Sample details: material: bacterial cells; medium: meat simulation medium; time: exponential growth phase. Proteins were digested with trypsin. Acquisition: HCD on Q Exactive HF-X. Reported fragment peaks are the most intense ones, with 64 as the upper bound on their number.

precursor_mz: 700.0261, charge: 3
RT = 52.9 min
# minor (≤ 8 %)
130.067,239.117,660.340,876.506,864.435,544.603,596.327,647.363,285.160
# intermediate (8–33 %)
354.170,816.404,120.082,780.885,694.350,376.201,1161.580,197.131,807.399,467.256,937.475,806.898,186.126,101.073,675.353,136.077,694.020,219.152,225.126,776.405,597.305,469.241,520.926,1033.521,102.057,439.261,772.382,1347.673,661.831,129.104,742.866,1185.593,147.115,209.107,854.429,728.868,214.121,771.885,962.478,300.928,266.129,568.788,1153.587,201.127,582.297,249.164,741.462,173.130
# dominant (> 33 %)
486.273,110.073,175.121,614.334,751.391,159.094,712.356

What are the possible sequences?
[-17.0265]-QIEIAHTWAQWHQPVDR - 0.99

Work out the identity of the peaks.
101.07 Imm-Q | 102.06 Imm-E | 110.07 Imm-H | 159.09 Imm-W | 175.12 y1 | 197.13 a2 | 209.11 internal AH | 225.13 b2 | 239.12 internal HT | 266.13 internal HQ | 354.17 b3 | 376.20 y6++ | 439.26 a4 | 467.26 b4 | 469.24 y7++ | 486.27 y4 | 568.79 y9++ | 582.30 y14+++ | 596.33 y5-H2O | 597.31 y5-NH3 | 614.33 y5 | 647.36 a6 | 661.83 y10++ | 675.35 b6 | 694.02 parent-H2O+++ | 694.35 parent-NH3+++ | 712.36 y11++ | 742.87 b12++ | 751.39 y6 | 771.89 y12-H2O++ | 772.38 y12-H2O++ isotope | 776.41 b7 | 780.89 y12++ | 806.90 b13++ | 807.40 y13-H2O++ | 816.40 y13++ | 864.44 y14-NH3++ | 937.48 y7 | 962.48 b8 | 1033.52 b9 | 1161.58 b10 | 1347.67 b11